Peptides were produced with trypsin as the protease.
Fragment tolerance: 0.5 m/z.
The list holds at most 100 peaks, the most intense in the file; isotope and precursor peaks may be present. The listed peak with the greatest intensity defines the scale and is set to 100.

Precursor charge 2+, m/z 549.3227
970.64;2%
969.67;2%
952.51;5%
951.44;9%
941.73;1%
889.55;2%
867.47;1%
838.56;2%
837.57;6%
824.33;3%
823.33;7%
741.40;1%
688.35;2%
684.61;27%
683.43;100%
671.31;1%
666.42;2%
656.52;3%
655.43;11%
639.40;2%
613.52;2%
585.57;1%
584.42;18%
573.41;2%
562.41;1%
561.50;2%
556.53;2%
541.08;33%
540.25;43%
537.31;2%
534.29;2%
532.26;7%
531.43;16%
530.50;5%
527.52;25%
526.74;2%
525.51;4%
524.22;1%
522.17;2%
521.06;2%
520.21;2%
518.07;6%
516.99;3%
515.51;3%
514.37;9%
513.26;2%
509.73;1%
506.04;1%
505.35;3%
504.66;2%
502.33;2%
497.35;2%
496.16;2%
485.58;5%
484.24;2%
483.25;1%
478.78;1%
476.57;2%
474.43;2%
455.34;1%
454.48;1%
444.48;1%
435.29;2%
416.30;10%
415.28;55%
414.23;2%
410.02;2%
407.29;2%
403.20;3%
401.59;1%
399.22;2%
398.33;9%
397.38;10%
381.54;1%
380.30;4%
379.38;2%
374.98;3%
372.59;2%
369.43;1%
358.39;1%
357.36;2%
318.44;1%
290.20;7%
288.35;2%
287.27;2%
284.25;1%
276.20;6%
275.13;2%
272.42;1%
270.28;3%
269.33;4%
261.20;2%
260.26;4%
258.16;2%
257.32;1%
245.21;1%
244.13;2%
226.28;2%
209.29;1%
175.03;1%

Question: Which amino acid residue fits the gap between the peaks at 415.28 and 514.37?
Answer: The gap equals 99.09 and corresponds to valine (V), which has a residue mass of 99.07.

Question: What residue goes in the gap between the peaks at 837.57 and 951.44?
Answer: The residue mass of asparagine (N) is 114.04, which matches the gap of 113.87.

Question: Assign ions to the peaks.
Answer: 261.20 = y2; 415.28 = y4; 514.37 = y5; 584.42 = b5; 683.43 = b6; 837.57 = b8; 951.44 = b9; 397.38 = y4-H2O; 497.35 = y5-NH3; 666.42 = b6-NH3; 655.43 = a6; 540.25 = precursor-H2O++; 416.30 = y4 isotope; 515.51 = y5 isotope; 585.57 = b5 isotope; 684.61 = b6 isotope; 838.56 = b8 isotope; 952.51 = b9 isotope

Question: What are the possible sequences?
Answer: RNTIVVPGNK
Confidence in the match: firm, 99%
Alternatives: none close